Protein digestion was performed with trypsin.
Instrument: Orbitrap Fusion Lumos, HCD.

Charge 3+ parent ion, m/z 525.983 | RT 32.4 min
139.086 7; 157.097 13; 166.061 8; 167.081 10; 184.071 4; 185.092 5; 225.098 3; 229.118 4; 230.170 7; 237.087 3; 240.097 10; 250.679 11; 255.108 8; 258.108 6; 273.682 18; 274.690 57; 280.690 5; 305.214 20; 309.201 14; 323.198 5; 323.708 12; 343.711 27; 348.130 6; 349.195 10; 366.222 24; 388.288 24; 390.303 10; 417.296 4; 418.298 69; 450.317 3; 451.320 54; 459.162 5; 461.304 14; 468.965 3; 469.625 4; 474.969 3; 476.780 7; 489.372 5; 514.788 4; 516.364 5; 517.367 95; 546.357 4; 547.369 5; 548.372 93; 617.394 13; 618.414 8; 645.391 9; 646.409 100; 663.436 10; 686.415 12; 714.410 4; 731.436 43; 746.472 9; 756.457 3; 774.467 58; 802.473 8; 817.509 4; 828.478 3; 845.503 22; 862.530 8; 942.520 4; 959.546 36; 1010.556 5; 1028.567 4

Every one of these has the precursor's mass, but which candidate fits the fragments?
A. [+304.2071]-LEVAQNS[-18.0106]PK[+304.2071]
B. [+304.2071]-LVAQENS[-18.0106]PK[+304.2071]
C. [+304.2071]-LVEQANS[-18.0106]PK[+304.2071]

C, which is [+304.2071]-LVEQANS[-18.0106]PK[+304.2071]. Ion matches (b and y): 12 for A, 12 for B and 15 for C.

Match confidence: high
Annotation: 139.09 (int S[-18.0106]P-CO), 166.06 (int NS[-18.0106]-H2O), 167.08 (int S[-18.0106]P), 184.07 (int NS[-18.0106]), 229.12 (int VE), 240.10 (int EQ-H2O), 255.11 (int ANS[-18.0106]), 258.11 (int EQ), 274.69 (y(2)(2+)), 305.21 (cleaved tag), 309.20 (y(3)(2+)), 366.22 (y(4)(2+)), 390.30 (a(1)), 418.30 (b(1)), 451.32 (y(1)), 489.37 (a(2)), 517.37 (b(2)), 548.37 (y(2)), 617.39 (y(3)), 618.41 (a(3)), 646.41 (b(3)), 714.41 (y(4)-NH3), 731.44 (y(4)), 746.47 (a(4)), 756.46 (b(4)-H2O), 774.47 (b(4)), 802.47 (y(5)), 817.51 (a(5)), 828.48 (b(5)-NH3), 845.50 (b(5)), 942.52 (b(6)-NH3), 959.55 (b(6)), 1010.56 (b(7)-H2O), 1028.57 (b(7))